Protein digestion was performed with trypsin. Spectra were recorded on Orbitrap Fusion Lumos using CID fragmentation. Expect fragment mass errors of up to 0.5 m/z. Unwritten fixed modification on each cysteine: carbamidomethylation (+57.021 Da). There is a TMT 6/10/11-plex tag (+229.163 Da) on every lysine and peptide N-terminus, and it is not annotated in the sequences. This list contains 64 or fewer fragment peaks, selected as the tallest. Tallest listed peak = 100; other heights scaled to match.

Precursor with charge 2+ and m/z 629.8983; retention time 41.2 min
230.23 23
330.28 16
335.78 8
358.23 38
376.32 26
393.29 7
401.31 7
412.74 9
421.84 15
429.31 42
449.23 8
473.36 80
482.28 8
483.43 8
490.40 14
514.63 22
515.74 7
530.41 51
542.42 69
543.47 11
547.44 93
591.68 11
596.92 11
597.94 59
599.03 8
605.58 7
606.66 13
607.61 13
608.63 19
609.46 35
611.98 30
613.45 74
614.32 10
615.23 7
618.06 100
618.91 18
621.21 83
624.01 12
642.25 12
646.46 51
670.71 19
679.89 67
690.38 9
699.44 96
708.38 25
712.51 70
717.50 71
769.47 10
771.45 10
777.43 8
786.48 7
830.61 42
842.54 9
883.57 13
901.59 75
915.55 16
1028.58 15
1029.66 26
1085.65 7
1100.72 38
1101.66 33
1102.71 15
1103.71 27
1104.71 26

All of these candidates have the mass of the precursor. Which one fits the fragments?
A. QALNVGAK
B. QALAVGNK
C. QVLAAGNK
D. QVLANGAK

Option B: QALAVGNK. Series b and y, matched ions: 8 for A, 14 for B, 10 for C and 6 for D.

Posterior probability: 99%
Assigned peaks:
y(1) +K 376.32
y(2) +N 490.40
y(3) +G 547.44
y(4) +V 646.46
y(5) +A 717.50
y(6) +L 830.61
y(7) +A 901.59
b(1) +Q 358.23
b(2) +A 429.31
b(3) +L 542.42
b(4) +A 613.45
b(5) +V 712.51
b(6) +G 769.47
b(7) +N 883.57
a(1) 330.28
a(2) 401.31
parent-H2O++ 621.21
b(3) 13C 543.47
b(4) 13C 614.32